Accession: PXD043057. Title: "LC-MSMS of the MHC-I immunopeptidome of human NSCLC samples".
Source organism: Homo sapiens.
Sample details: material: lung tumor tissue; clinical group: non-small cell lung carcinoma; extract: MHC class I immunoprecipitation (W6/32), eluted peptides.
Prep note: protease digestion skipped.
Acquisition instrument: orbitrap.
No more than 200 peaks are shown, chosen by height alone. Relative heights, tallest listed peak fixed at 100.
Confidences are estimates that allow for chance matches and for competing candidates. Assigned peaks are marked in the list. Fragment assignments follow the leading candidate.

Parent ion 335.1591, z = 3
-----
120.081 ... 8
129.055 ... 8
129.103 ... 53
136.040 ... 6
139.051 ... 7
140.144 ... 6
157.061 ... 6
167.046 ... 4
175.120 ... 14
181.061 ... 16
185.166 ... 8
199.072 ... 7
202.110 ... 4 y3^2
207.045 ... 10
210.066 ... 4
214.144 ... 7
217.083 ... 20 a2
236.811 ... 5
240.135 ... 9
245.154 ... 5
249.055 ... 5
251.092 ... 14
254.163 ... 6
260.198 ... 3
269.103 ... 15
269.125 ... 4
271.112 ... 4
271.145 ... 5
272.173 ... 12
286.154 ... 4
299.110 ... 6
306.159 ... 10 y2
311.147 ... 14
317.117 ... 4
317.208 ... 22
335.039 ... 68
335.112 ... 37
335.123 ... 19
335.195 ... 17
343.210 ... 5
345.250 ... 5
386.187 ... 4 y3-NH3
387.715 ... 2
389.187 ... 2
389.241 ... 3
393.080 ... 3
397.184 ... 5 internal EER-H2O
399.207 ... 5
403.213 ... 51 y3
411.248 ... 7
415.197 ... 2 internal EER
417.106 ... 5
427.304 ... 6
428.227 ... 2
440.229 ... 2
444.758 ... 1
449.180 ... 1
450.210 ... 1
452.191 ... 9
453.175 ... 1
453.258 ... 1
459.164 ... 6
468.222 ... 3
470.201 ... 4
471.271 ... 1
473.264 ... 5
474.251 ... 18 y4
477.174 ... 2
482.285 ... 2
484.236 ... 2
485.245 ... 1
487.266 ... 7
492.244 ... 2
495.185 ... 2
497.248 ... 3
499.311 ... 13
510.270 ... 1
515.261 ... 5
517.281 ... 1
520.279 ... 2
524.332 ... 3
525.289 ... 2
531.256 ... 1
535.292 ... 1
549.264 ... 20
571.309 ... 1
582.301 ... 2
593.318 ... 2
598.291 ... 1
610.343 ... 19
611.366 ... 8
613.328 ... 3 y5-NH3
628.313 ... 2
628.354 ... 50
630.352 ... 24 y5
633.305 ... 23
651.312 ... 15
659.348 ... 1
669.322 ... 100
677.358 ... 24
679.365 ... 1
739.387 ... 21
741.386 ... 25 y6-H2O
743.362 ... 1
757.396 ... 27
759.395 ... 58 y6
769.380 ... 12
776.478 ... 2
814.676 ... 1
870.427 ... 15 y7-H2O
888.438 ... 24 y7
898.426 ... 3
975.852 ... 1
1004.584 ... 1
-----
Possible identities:
1. DEERAPRM [high, 99%]
Modified residues: none
Molecular formula: C39H66N14O15S
Monoisotopic mass: 1002.4553 Da
Error: +0.2 ppm
Backbone bonds with an ion: 6 of 7
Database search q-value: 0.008
Protein match: Tyrosine-protein kinase HCK (HCK, P08631)
Position in protein: 15-22
Species: Homo sapiens
Precursor neutral mass: 1002.455 Da
Order not fixed by the main ion series: R7-M8